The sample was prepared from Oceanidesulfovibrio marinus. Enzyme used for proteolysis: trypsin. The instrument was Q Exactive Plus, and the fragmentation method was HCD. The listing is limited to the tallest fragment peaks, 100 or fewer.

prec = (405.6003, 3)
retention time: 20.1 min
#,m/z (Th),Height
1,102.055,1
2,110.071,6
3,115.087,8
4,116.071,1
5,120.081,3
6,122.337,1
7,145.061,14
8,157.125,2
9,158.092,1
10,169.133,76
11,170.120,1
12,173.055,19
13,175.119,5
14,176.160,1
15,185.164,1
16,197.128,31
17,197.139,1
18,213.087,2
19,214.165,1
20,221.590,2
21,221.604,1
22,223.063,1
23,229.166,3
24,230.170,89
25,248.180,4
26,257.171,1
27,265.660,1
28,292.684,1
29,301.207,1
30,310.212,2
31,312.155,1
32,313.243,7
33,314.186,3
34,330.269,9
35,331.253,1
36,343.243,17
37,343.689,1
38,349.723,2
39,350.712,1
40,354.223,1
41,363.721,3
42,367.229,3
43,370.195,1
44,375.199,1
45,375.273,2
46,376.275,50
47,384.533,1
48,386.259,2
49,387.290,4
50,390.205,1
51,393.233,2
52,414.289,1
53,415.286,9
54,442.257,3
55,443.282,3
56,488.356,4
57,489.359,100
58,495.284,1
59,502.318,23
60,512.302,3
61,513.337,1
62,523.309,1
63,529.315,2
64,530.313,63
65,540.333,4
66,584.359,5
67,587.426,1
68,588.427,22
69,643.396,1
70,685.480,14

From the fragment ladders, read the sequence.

Precursor (3+) at m/z 405.6003: neutral mass 1213.779 Da.

y ions read from the C-terminal end; the starting point is water plus a proton (19.018):
y1 376.275: +357.257 = K(+229.16)
y2 489.359: +113.084 = L/I
y3 588.427: +99.068 = V
y4 685.480: +97.053 = P
The last y ion falls 529.31 short of MH+, which corresponds to unidentified residues

b series (read from the N-terminus; start 1.007, a proton):
b2 173.055: +172.048 = a gap that could be D + G
b3 530.313: +357.258 = K(+229.16)

Putting the steps together: [172.048]K(tmt)PVLK(tmt). This is not a full sequence. Read L as L or I.

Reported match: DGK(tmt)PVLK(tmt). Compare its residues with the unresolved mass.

- DG: calculated 172.048, observed 172.048
The peptide's calculated mass is 1213.780 Da.

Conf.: high
Peaks accounted for:
- 489.359: y2
- 230.170: whole tag
- 169.133: int PV-CO
- 530.313: b3
- 376.275: y1
- 197.128: int PV
- 502.318: a3
- 588.427: y3
- 173.055: b2
- 343.243: y4^2+
- 685.480: y4
- 145.061: a2
- 415.286: int GK(tmt)
- 387.290: int GK(tmt)-CO
- 512.302: b3-H2O
- 363.721: b5^2+
- 314.186: b4^2+
- 229.166: y4^3+
- 310.212: int PVL
- 265.660: b3^2+